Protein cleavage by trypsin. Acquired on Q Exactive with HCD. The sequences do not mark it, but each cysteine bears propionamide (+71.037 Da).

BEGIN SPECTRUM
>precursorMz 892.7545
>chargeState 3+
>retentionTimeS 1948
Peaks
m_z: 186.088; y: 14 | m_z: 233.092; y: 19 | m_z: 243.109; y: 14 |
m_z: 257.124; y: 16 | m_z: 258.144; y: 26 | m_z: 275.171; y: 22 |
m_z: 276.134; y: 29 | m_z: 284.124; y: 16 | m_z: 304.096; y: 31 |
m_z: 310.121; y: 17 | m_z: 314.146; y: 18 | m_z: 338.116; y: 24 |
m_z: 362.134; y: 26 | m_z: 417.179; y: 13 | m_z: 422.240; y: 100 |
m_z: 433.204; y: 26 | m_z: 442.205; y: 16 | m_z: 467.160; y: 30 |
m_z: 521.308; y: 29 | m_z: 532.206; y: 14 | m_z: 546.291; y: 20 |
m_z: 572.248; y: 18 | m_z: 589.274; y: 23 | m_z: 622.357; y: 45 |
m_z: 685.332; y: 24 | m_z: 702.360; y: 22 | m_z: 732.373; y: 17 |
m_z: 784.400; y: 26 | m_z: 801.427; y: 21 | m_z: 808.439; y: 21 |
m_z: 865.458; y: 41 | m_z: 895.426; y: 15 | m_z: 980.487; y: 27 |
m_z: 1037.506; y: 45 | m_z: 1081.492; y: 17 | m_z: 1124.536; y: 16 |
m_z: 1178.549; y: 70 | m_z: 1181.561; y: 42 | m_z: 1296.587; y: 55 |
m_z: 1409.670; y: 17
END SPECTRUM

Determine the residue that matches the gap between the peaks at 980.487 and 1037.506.
The gap amounts to 57.019; the matching residue is glycine (G) at residue mass 57.021.

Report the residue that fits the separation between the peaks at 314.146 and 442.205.
A gap of 128.059 fits glutamine (Q), residue mass 128.059.

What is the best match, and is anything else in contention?
ANQQFLVYCEIDGSGN(+0.98)GWTVFQK 99%

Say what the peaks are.
186.088 → b2+
243.109 → internal NQ
257.124 → internal QQ
258.144 → y2-NH3+
275.171 → y2+
276.134 → internal QF
304.096 → internal CE
310.121 → internal YC-CO
314.146 → b3+
338.116 → internal YC
417.179 → internal CEI
422.240 → y3+
442.205 → b4+
467.160 → internal YCE
521.308 → y4+
532.206 → internal CEID
572.248 → b5-NH3+
589.274 → b5+
622.357 → y5+
685.332 → b6-NH3+
702.360 → b6+
784.400 → b7-NH3+
801.427 → b7+
808.439 → y6+
865.458 → y7+
980.487 → y8+
1037.506 → y9+
1124.536 → y10+
1181.561 → y11+
1296.587 → y12+
1409.670 → y13+

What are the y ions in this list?
y2, y3, y4, y5, y6, y7, y8, y9, y10, y11, y12 and y13.

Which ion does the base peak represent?
The peak at m/z 422.240 comes from y3+, that is, the last 3 residues (FQK), charge 1+.

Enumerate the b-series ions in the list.
b2, b3, b4, b5, b6 and b7.